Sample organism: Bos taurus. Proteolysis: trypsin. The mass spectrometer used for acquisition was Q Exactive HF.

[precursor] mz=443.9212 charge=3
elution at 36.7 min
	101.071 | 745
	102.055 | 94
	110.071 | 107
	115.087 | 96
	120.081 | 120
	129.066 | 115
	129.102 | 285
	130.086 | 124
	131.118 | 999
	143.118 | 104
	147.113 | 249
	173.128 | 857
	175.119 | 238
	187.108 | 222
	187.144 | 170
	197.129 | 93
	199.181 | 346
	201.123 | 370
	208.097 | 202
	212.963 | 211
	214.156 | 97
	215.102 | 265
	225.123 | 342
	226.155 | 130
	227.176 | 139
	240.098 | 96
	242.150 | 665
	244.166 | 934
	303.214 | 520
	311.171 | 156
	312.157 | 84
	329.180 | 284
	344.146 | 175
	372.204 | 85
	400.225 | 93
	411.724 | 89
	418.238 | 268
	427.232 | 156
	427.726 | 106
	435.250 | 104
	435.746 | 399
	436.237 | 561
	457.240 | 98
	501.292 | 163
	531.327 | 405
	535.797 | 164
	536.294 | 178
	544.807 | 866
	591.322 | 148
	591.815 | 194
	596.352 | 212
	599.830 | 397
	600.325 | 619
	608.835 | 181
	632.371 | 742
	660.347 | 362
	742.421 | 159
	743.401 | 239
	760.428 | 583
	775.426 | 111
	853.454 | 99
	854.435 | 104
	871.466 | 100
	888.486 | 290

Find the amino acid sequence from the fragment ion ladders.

A precursor at m/z 443.9212 with charge 3+ means a neutral mass of 1328.742 Da.

y ions, from the C-terminus, starting at water plus a proton (19.018):
y1 147.113: +128.095 = K
y2 303.214: +156.101 = R
y3 418.238: +115.024 = D
y4 531.327: +113.089 = L/I
y5 632.371: +101.044 = T
y6 760.428: +128.057 = Q
y7 888.486: +128.058 = Q
Remainder from the last y ion to MH+: 441.26 = a gap, left open

b series, reading in from the N-terminus, initial value a proton (1.007):
b2 242.150: +241.143 = a mass that would fit L/I + Q
b3 329.180: +87.030 = S

Given the precursor mass, the b ion at 329.180 and the y ion at 888.486 break bonds that are 113.09 apart: L/I

These singly charged ions give only part of the sequence: [gap 241.143]SLQQTLDRK. Read L as L or I.

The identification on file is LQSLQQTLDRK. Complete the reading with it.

Gap 241.143 -> LQ (241.143)
Whole peptide: calculated 1328.741 Da, measured 1328.742.

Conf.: 0.99
Marked peaks: 101.071 [immonium Q] | 129.102 [y1-H2O] | 130.086 [y1-NH3] | 147.113 [y1] | 173.128 [int SL-CO] | 201.123 [int SL] | 214.156 [a2] | 225.123 [b2-NH3] | 242.150 [b2] | 303.214 [y2] | 311.171 [b3-H2O] | 312.157 [b3-NH3] | 329.180 [b3] | 372.204 [y6-NH3++] | 400.225 [y3-H2O] | 418.238 [y3] | 435.746 [y7-H2O++] | 436.237 [y7-NH3++] | 457.240 [int QSLQ] | 501.292 [y8++] | 531.327 [y4] | 535.797 [y9-H2O++] | 536.294 [y9-NH3++] | 544.807 [y9++] | 599.830 [y10-H2O++] | 600.325 [y10-NH3++] | 608.835 [y10++] | 632.371 [y5] | 742.421 [y6-H2O] | 743.401 [y6-NH3] | 760.428 [y6] | 871.466 [y7-NH3] | 888.486 [y7]